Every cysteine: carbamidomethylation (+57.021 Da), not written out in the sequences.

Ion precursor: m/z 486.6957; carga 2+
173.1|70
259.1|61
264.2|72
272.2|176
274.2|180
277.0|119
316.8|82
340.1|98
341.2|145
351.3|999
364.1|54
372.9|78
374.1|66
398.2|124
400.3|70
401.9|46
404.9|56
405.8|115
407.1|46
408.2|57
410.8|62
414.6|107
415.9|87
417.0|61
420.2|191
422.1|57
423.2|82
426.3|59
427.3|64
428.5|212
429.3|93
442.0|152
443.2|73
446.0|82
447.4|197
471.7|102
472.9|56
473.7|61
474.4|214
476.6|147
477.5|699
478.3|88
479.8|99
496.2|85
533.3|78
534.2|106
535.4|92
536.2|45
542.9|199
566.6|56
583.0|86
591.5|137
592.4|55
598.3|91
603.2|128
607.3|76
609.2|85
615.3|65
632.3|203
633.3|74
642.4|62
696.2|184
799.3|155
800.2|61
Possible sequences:
  M[Oxidation]ESLGS[Phospho]PR (prob. 0.99)
Modifications: oxidation on M1 and phosphorylation on S6 | Elemental formula: C35H62N11O17PS | Precursor mass error: -1.5 ppm | Intensity explained: 27% | Protein match: TP53-binding protein 1 (Tp53bp1, P70399)
Ion assignments: 259.1 (b2-H2O) | 272.2 (y2) | 277.0 (b2) | 341.2 (y3-H3PO4) | 364.1 (b3) | 398.2 (y4-H3PO4) | 422.1 (y3-NH3) | 477.5 (prec-H2O 2+) | 496.2 (y4) | 534.2 (b5) | 598.3 (y6-H3PO4) | 603.2 (b6-H3PO4) | 609.2 (y5) | 696.2 (y6)

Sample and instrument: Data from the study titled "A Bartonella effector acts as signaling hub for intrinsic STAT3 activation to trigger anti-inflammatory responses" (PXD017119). The sample was obtained from Mus musculus. Conditions of this sample: strain: JAWS II; extract: TiO2 phosphopeptide enrichment. Run on LTQ Orbitrap Elite. MS2 resolution: low (0.5 m/z tolerance).